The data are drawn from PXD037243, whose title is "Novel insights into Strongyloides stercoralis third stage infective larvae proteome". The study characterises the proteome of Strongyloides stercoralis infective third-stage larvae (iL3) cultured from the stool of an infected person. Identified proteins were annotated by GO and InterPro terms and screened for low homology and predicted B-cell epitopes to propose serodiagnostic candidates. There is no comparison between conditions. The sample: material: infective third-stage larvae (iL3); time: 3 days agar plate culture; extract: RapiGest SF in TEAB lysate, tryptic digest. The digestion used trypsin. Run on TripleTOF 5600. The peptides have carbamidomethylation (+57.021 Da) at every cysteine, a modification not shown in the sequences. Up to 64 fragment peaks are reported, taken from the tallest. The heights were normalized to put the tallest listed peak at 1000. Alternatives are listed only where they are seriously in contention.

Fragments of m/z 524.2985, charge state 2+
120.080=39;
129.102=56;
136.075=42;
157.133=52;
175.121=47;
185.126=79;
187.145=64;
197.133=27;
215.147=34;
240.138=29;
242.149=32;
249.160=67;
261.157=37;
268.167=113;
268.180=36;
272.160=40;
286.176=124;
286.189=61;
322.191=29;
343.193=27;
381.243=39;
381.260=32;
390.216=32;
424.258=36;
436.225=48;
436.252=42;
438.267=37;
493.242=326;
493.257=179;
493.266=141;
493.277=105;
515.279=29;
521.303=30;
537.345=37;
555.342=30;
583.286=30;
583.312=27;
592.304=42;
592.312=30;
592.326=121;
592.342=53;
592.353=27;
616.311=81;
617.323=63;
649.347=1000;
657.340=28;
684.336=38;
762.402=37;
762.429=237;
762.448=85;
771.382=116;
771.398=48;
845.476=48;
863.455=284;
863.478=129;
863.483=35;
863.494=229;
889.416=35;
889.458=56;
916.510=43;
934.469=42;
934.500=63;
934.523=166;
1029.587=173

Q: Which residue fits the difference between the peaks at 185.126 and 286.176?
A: The match is threonine (T): gap 101.050, residue mass 101.048.

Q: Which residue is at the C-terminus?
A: It is arginine (R).

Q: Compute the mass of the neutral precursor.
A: 1046.582 Da, the result of (m/z minus 1.00728) times 2.

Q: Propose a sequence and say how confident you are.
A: IATLGVGGFGR
Reliability: 0.99

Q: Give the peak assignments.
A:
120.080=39 Imm-F;
129.102=56 ?;
136.075=42 ?;
157.133=52 a2+;
175.121=47 y1+;
185.126=79 b2+;
187.145=64 ?;
197.133=27 ?;
215.147=34 ?;
240.138=29 ?;
242.149=32 ?;
249.160=67 ?;
261.157=37 ?;
268.167=113 b3-H2O+;
268.180=36 ?;
272.160=40 int TLG;
286.176=124 b3+;
286.189=61 ?;
322.191=29 ?;
343.193=27 ?;
381.243=39 b4-H2O+;
381.260=32 ?;
390.216=32 ?;
424.258=36 ?;
436.225=48 y4+;
436.252=42 ?;
438.267=37 b5-H2O+;
493.242=326 ?;
493.257=179 y5+;
493.266=141 ?;
493.277=105 ?;
515.279=29 ?;
521.303=30 ?;
537.345=37 b6-H2O+;
555.342=30 b6+;
583.286=30 ?;
583.312=27 ?;
592.304=42 ?;
592.312=30 ?;
592.326=121 y6+;
592.342=53 ?;
592.353=27 ?;
616.311=81 ?;
617.323=63 ?;
649.347=1000 y7+;
657.340=28 ?;
684.336=38 ?;
762.402=37 ?;
762.429=237 y8+;
762.448=85 ?;
771.382=116 ?;
771.398=48 ?;
845.476=48 y9-H2O+;
863.455=284 ?;
863.478=129 y9+;
863.483=35 ?;
863.494=229 ?;
889.416=35 ?;
889.458=56 ?;
916.510=43 y10-H2O+;
934.469=42 ?;
934.500=63 y10+;
934.523=166 ?;
1029.587=173 ?

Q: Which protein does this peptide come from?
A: Alpha-amylase (A0AAF5DCK8), residues 438 to 448; it is shared, with other genes numbering 2.